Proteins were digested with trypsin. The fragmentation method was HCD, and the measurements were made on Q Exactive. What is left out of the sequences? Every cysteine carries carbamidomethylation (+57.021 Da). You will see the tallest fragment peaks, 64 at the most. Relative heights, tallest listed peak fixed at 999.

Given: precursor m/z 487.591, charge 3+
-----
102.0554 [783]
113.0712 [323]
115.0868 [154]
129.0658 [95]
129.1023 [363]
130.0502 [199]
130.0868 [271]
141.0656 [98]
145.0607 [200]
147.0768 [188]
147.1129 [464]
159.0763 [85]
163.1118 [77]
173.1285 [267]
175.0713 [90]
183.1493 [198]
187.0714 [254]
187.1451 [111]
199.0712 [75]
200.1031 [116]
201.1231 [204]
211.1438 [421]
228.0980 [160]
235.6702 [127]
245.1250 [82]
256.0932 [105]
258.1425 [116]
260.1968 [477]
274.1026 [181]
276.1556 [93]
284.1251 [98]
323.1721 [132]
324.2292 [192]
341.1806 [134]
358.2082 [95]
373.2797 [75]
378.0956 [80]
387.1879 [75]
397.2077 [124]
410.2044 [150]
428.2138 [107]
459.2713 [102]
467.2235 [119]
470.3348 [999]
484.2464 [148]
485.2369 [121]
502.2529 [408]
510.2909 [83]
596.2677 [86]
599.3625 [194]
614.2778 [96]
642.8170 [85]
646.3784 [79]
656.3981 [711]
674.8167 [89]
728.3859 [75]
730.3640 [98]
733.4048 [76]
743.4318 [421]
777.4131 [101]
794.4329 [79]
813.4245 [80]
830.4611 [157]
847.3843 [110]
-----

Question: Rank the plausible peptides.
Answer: R(cit)SLSGESSGEPLIK [90%]

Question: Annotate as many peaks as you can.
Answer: 102.0554 [imm(E)], 129.1023 [y1-H2O], 130.0868 [y1-NH3], 145.0607 [SG internal], 147.0768 [SS-CO internal], 147.1129 [y1], 159.0763 [GE-CO internal], 173.1285 [SL-CO internal], 175.0713 [SS internal], 183.1493 [PL-CO internal], 187.0714 [GE internal], 187.1451 [y3 2+], 201.1231 [SL internal], 211.1438 [PL internal], 228.0980 [b2-NH3], 235.6702 [y4 2+], 245.1250 [b2], 256.0932 [SGE-H2O internal], 258.1425 [LSG internal], 260.1968 [y2], 274.1026 [SGE internal], 284.1251 [GEP internal], 324.2292 [PLI internal], 341.1806 [b3-NH3], 358.2082 [b3], 373.2797 [y3], 387.1879 [LSGE internal], 397.2077 [GEPL internal], 428.2138 [b4-NH3], 470.3348 [y4], 484.2464 [b5-H2O], 485.2369 [b5-NH3], 614.2778 [b6-NH3], 656.3981 [y6], 743.4318 [y7], 830.4611 [y8]